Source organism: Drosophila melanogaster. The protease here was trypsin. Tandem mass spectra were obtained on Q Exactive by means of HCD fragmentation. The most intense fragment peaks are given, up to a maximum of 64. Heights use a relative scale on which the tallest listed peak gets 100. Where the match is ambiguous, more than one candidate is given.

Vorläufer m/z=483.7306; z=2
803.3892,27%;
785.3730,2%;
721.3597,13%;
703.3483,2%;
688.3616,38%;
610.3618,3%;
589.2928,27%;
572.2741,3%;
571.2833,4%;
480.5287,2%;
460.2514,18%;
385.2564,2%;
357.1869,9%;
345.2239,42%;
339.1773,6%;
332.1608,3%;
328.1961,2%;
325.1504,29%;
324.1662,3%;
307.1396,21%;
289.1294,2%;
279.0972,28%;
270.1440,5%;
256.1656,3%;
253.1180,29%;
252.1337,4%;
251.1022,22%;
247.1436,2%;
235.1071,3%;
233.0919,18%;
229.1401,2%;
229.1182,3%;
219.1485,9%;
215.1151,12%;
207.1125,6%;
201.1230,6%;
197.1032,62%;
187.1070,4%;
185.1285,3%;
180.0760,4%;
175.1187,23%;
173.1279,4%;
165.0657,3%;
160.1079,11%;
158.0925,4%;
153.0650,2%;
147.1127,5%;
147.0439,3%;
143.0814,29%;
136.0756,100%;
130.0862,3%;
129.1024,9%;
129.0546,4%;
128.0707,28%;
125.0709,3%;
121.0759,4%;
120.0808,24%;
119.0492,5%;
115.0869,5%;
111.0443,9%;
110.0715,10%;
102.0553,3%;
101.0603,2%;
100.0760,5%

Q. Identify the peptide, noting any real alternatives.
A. YDVEDGLR, firm, 99%

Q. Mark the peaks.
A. imm E = 102.0553; imm Y = 136.0756; y1-NH3+ = 158.0925; y1+ = 175.1187; internal VE-CO = 201.1230; internal VE = 229.1182; a2+ = 251.1022; b2+ = 279.0972; y3-NH3+ = 328.1961; y3+ = 345.2239; y4+ = 460.2514; y5-H2O+ = 571.2833; y5+ = 589.2928; y6+ = 688.3616; y7-H2O+ = 785.3730; y7+ = 803.3892

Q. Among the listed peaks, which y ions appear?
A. y1, y3, y4, y5, y6 and y7.